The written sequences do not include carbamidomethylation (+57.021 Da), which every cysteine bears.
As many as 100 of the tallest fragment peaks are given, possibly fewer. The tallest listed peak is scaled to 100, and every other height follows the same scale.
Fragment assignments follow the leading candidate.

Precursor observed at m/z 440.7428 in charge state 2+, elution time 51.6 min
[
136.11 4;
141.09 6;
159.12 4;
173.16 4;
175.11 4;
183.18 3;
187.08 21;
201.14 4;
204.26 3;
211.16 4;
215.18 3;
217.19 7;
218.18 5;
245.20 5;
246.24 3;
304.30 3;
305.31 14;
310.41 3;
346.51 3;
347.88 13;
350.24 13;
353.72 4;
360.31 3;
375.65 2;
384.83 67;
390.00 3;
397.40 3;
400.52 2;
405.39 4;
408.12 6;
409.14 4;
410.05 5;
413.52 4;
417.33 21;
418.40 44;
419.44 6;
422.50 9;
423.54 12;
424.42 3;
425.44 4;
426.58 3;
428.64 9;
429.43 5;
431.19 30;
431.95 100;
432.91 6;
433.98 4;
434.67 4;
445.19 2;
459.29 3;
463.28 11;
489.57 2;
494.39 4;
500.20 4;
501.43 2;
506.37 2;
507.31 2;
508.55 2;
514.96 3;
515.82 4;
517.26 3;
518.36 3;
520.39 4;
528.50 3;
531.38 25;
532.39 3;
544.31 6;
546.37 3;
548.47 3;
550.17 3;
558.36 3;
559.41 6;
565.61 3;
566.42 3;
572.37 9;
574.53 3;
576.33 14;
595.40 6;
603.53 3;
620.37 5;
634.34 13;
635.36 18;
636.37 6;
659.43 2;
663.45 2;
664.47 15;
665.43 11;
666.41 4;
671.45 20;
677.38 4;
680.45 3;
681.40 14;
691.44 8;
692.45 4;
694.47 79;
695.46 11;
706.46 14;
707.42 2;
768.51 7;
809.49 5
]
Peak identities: 204.26 [y2], 305.31 [y3], 418.40 [y4], 531.38 [y5], 694.47 [y6], 347.88 [y6^2], 809.49 [y7], 187.08 [b2], 350.24 [b3], 463.28 [b4], 576.33 [b5], 677.38 [b6], 558.36 [b5-18], 659.43 [b6-18], 159.12 [a2], 706.46 [a7], 431.95 [prec-18^2], 136.11 [Y immonium], 419.44 [y4 iso1], 532.39 [y5 iso1], 695.46 [y6 iso1]
Suggested sequence: ADYILTGK, probability 99%
Chemical formula: C40H65N9O13 | Precursor error: +1.0 ppm | Intensity explained: 44% | Backbone bonds with an ion: 6 of 7 | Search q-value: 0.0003 | Neutral mass: 879.471 Da | Residues whose order the peaks leave open: G7-K8

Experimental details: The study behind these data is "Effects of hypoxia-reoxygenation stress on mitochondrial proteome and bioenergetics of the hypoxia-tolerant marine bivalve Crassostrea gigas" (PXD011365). The material is from Magallana gigas. The sample: material: gill mitochondria; extract: phosphoprotein-enriched mitochondrial proteins. Enzyme: trypsin. Fragmentation mode: CID. Fragments were measured at unit resolution, so match them within 0.5 m/z.